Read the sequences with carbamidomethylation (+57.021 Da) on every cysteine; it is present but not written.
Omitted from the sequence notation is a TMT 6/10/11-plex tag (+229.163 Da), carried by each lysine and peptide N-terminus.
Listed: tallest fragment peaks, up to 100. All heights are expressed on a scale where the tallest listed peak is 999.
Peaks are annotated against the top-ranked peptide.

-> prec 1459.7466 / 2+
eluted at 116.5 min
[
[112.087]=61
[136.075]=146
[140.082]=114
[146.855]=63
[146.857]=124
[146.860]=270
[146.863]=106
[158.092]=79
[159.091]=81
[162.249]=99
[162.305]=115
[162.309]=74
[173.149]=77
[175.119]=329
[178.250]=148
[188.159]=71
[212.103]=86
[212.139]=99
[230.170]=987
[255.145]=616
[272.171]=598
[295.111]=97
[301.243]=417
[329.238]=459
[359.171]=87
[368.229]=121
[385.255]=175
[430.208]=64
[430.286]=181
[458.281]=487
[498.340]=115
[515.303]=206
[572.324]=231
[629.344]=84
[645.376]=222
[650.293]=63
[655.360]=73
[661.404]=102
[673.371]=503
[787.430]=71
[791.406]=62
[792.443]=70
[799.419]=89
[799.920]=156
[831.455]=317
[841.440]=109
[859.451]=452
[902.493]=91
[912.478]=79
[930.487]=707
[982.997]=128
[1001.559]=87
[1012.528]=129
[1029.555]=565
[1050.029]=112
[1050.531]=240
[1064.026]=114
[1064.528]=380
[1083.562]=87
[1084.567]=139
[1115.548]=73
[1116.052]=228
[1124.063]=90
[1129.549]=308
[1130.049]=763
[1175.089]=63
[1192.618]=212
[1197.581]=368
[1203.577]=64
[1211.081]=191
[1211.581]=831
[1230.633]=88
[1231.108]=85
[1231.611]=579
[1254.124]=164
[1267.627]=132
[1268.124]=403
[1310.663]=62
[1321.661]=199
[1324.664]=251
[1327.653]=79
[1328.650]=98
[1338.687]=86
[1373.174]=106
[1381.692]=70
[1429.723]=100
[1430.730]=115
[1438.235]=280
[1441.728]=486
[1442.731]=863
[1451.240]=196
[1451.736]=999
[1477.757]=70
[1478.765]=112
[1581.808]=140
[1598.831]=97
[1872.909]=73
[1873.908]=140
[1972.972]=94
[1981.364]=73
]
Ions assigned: 112.087 = imm. R-NH3, 136.075 = imm. Y, 158.092 = y1-NH3, 159.091 = imm. W, 175.119 = y1, 212.103 = internal PN, 230.170 = cleaved tag, 255.145 = y2-NH3, 272.171 = y2, 295.111 = internal YM, 301.243 = a1, 329.238 = b1, 359.171 = internal TWA, 368.229 = y3-NH3, 385.255 = y3, 430.208 = internal PNFA, 430.286 = a2, 458.281 = b2, 498.340 = y4, 515.303 = b3, 572.324 = b4, 645.376 = a5, 650.293 = internal PNFAGY, 655.360 = b5-H2O, 661.404 = y5, 673.371 = b5, 792.443 = y6, 799.419 = y13²⁺, 799.920 = y13²⁺ iso1, 831.455 = a6, 841.440 = b6-H2O, 859.451 = b6, 902.493 = a7, 912.478 = b7-H2O, 930.487 = b7, 1001.559 = a8, 1012.528 = y8, 1029.555 = b8, 1064.026 = b17²⁺, 1083.562 = y9, 1129.549 = b18²⁺, 1130.049 = b18²⁺ iso1, 1192.618 = b9, 1211.081 = b19²⁺, 1230.633 = y10, 1231.108 = y21²⁺, 1267.627 = b20²⁺, 1321.661 = b10, 1327.653 = y11-NH3, 1328.650 = y11-NH3 iso1, 1441.728 = y12, 1451.240 = precursor-NH3²⁺, 1477.757 = b11, 1478.765 = b11 iso1, 1872.909 = y15-NH3, 1873.908 = y15-NH3 iso1
Best hit: VEGGTWAVYERPNFAGYMYILPR, very high
Chemical formula: C134[13C]4H201N32[15N]O35S | Theoretical neutral mass: 2917.4788 Da | Error: -0.1 ppm | Stretches of unproven order: P12-N13, G16-Y17

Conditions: The study covers Homo sapiens and Bos taurus. Recorded for this sample: material: eye lens; extract: tryptic peptides, high-pH reversed-phase fraction; fraction: 4. The protease here was trypsin. Fragmentation was carried out by HCD, with Orbitrap Fusion Lumos as the instrument.